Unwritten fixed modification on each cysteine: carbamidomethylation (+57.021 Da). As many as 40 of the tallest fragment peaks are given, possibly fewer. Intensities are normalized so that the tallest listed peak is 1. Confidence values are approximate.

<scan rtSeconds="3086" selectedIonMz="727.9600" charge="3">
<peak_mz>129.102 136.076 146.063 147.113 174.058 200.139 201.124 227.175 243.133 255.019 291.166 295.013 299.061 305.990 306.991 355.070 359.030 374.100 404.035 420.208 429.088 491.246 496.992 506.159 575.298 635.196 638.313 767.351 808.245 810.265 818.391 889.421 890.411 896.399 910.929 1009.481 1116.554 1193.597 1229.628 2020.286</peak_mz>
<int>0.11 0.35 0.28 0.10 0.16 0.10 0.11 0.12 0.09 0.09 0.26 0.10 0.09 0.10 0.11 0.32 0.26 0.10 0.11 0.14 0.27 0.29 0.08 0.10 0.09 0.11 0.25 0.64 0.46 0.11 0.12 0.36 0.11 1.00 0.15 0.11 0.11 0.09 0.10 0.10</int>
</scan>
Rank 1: [Carbamyl]-MEDM[Oxidation]NEYSNIEEFAEGSK, probability 0.55 or [Carbamyl]-M[Oxidation]EDMNEYSNIEEFAEGSK, probability 0.35
From protein: Heterogeneous nuclear ribonucleoprotein D-like (HNRNPDL, O14979)
Taxon: Homo sapiens
Observed mass: 2180.858 Da
Fragment annotation for the leading candidate: 129.102 = y1-H2O, 136.076 = Y immonium, 147.113 = y1, 243.133 = IE internal, 291.166 = y3, 420.208 = y4, 491.246 = y5, 638.313 = y6, 767.351 = y7, 896.399 = y8, 1009.481 = y9

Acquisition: Biological source: Homo sapiens. Tandem mass spectra were obtained by HCD.